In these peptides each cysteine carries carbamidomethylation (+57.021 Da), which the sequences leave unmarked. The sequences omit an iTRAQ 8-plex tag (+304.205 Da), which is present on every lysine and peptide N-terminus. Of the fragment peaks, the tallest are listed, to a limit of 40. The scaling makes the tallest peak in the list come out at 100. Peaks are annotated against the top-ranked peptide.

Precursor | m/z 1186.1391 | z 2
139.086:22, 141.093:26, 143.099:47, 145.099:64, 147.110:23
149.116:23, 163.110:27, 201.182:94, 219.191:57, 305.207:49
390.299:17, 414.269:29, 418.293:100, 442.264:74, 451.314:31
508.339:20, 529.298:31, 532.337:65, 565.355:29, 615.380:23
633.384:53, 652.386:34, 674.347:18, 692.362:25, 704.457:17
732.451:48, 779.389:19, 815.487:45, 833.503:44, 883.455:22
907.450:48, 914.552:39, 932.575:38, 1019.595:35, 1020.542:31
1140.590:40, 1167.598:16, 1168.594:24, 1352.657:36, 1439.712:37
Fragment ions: {"a1": 390.30, "b1": 418.29, "y1": 451.31, "y2": 508.34, "b2": 532.34, "y3": 565.36, "b3-18": 615.38, "b3": 633.38, "y4": 652.39, "a4": 704.46, "b4": 732.45, "b5-18": 815.49, "b5": 833.50, "y6": 883.46, "b6-18": 914.55, "b6": 932.58, "b7": 1019.60, "y9": 1140.59, "y11": 1352.66, "y12": 1439.71}
Peptide call: LNTVTVSPDGSLCASGGK
Posterior probability: 0.99
Modified residues: only the fixed ones
Calculated monoisotopic mass: 2370.2674 Da
Explained intensity: 51%
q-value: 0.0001

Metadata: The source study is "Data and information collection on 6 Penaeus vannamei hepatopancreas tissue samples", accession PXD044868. In terms of species, the sample is from Penaeus vannamei. Experimental condition: material: hepatopancreas; treatment: white spot syndrome virus infection; time: 12 h post infection. Proteolysis: trypsin. Spectrometer: Q Exactive HF.